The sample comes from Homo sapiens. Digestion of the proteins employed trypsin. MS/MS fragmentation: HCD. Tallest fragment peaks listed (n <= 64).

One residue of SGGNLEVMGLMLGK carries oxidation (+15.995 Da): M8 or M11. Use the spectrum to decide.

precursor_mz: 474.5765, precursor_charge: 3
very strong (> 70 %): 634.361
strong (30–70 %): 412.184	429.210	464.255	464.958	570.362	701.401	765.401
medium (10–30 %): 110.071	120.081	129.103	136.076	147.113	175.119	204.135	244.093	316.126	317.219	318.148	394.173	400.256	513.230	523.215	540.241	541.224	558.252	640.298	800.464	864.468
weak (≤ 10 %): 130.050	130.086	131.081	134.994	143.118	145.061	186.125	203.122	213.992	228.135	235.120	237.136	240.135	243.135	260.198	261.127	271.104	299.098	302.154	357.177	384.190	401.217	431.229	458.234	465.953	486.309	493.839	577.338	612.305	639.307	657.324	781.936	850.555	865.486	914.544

The fragment evidence, y4 at 464.255, y5 at 577.338 and y6 at 634.361, agrees with M11 but not with M8. It sits on M11: SGGNLEVMGLM[+15.9949]LGK.

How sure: high
Annotation:
147.113  y1
204.135  y2
317.219  y3
464.255  y4
577.338  y5
634.361  y6
765.401  y7
864.468  y8
145.061  b2
316.126  b4
429.210  b5
558.252  b6
657.324  b7
129.103  y1-H2O
130.086  y1-NH3
186.125  y2-H2O
400.256  y4-CH4SO
570.362  y6-CH4SO
701.401  y7-CH4SO
299.098  b4-NH3
412.184  b5-NH3
540.241  b6-H2O
541.224  b6-NH3
639.307  b7-H2O
640.298  b7-NH3
401.217  a5
228.135  internal-NL
243.135  internal-LE
261.127  internal-LM[+15.9949]
302.154  internal-MGL
318.148  internal-GLM[+15.9949]
357.177  internal-NLE